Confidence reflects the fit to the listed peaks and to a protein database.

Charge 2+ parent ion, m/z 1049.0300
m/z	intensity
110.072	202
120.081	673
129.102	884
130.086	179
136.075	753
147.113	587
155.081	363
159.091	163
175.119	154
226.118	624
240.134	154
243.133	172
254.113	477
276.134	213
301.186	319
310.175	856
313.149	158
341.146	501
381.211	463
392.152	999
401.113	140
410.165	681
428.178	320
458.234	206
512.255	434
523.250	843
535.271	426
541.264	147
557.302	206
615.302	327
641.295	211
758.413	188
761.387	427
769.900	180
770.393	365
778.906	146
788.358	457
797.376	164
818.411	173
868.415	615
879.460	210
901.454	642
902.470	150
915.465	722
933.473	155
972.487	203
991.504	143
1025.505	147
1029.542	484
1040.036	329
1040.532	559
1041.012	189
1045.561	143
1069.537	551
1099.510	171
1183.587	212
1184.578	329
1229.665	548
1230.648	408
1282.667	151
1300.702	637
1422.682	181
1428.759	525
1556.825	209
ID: [Gln->pyro-Glu]-QAASSLQQASLKLFEMAYK, probability 99%
Elemental formula: C94H149N23O29S
Precursor mass error: -7.5 ppm
Bonds covered: 15 of 18
Organism: Homo sapiens
Precursor neutral mass: 2096.045 Da
Residues whose order the peaks leave open: Q1-A3, S10-L11
Marked peaks:
mz,ion
129.102,y1-H2O+
310.175,y2+
523.250,b6-H2O+
136.075,imm. Y
410.165,b5-H2O+
120.081,imm. F
901.454,y7+
1300.702,y11+
226.118,a3+
868.415,b9+
147.113,y1+
1040.532,p-NH3++
1229.665,y10+
1428.759,y12+
341.146,b4+
1029.542,y8+
254.113,b3+
381.211,y3+
788.358,y6+
512.255,y4+
770.393,y13-NH3++
155.081,a2+
1040.036,p-H2O++
428.178,b5+
641.295,y5+
1556.825,y13+
769.900,y13-H2O++
130.086,y1-NH3+
797.376,b8+
313.149,a4+
1282.667,y11-H2O+
541.264,b6+
778.906,y13++

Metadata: organism=Homo sapiens. Digestion protease: trypsin. Fragmentation = HCD.